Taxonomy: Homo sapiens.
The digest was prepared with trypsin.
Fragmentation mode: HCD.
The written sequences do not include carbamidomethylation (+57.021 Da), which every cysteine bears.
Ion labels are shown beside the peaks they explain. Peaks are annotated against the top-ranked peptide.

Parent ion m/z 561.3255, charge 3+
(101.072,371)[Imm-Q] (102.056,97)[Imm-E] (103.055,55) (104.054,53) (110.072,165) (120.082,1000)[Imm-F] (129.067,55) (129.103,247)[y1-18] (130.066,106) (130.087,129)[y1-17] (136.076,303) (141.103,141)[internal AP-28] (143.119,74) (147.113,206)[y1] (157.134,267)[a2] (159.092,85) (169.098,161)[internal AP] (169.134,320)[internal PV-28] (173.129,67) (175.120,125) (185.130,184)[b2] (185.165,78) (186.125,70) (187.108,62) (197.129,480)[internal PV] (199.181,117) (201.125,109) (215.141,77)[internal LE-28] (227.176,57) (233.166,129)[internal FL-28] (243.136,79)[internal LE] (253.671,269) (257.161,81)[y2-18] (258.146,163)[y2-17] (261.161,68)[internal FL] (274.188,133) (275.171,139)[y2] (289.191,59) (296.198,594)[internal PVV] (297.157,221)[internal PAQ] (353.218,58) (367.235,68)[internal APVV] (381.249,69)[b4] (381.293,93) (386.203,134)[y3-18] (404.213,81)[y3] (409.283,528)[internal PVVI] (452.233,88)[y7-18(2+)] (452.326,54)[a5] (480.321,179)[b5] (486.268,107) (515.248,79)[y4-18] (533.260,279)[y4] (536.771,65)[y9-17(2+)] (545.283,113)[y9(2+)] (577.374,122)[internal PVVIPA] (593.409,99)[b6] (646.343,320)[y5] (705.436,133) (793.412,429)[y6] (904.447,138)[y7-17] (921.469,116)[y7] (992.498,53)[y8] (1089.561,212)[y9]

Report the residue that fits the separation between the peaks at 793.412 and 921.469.
gap=128.057; residue=glutamine (Q); residue mass=128.059

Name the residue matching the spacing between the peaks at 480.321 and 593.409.
The spacing comes out at 113.088. That corresponds to leucine or isoleucine (L/I), residue mass 113.084.

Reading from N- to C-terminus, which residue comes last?
The residue is lysine (K).

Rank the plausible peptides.
LAPVVIPAQFLEEQK
Est. probability: 99%

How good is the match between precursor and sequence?
The deviation from the calculated m/z of 561.3223 is +5.7 ppm.

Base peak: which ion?
The peak at m/z 120.082 is the ion Imm-F, which here means the immonium ion of phenylalanine.

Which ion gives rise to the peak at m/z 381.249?
m/z 381.249 is identified as b4, representing the first 4 residues (LAPV), charge 1+.

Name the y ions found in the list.
y1, y2, y3, y4, y5, y6, y7, y8 and y9.